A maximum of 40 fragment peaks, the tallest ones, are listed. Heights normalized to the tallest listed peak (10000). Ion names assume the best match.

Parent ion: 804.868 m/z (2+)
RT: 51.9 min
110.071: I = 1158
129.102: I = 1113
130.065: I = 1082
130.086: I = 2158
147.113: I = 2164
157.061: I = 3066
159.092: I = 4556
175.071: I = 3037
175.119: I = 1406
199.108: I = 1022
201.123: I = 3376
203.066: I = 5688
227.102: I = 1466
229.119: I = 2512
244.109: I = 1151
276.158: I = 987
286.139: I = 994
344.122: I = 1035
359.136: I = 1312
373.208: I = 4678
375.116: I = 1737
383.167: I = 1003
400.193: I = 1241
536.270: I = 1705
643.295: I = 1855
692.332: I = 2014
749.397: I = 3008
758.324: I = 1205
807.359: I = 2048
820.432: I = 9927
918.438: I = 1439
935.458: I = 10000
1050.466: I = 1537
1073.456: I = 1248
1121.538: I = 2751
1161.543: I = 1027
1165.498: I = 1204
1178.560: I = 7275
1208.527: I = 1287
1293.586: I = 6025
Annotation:
147.11,y1+
276.16,y2+
373.21,y3+
536.27,y4+
749.40,y6+
820.43,y7+
935.46,y8+
1121.54,y9+
1178.56,y10+
1293.59,y11+
203.07,b2+
1073.46,b10+
129.10,y1-H2O+
130.09,y1-NH3+
918.44,y8-NH3+
1161.54,y10-NH3+
175.07,a2+
199.11,int(PE-CO)
201.12,int(DI-CO)
227.10,int(PE)
229.12,int(DI)
244.11,int(GW)
286.14,int(IDG)
359.14,int(DGW)
400.19,int(DAGR)
159.09,W immonium
Candidate sequences:
- SDIDGWDAGRYPEK (prob. 99%)
PTMs: none; Intensity explained: 79%; Bond coverage: 11 of 13; Protein: Large ribosomal subunit protein uL22 (rpl22, A0A558GB36); Protein positions: 71-84

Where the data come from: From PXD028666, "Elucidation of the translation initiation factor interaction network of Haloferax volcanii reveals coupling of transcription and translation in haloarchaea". Origin (species): Haloferax volcanii. Recorded for this sample: material: cytoplasmic extract, nickel affinity eluate; extract: His6-tag co-affinity isolation, tryptic digest. The enzyme used for digestion was trypsin. Note that the data were acquired on LTQ Orbitrap Velos with HCD fragmentation.